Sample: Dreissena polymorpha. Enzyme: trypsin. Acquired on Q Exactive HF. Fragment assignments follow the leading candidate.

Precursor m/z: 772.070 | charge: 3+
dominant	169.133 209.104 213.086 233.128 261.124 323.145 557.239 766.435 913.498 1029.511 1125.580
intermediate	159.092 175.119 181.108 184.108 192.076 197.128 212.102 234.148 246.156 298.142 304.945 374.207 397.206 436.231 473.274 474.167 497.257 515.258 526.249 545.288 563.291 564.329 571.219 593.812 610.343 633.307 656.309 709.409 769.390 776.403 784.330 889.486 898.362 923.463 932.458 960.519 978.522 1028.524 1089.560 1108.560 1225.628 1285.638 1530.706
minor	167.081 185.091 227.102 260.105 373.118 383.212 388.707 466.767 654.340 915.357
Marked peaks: 234.148 is y2 +SK, 397.206 is y3 +Y, 557.239 is y4 +C[+57.0215], 656.309 is y5 +V, 769.390 is y6 +I, 932.458 is y7 +Y, 1029.511 is y8 +P, 515.258 is y8 2+, 1225.628 is y10 +PV, 209.104 is b2 +AH, 323.145 is b3 +N, 436.231 is b4 +L, 564.329 is b5 +K, 776.403 is b7 +PD, 388.707 is b7 2+, 889.486 is b8 +I, 960.519 is b9 +A, 1089.560 is b10 +E, 545.288 is b10 2+, 593.812 is b11 2+ +P, 181.108 is a2, 169.133 is internal-PV-CO, 185.091 is internal-PD-CO, 197.128 is internal-PV, 213.086 is internal-PD, 227.102 is internal-EP, 233.128 is internal-PY-CO, 260.105 is internal-VC[+57.0215], 261.124 is internal-PY, 298.142 is internal-AEP, 374.207 is internal-PYI, 473.274 is internal-VPYI, 526.249 is internal-PDIAE, 633.307 is internal-PYIVC[+57.0215]
Possible identities: {"AHNLKPDIAEPVPYIVC[+57.0215]YSK": "very high, 99%"}
Chemical formula: C106H164N26O30S | Intensity explained: 64% | Bond coverage: 16 of 19 | Taxon: Dreissena polymorpha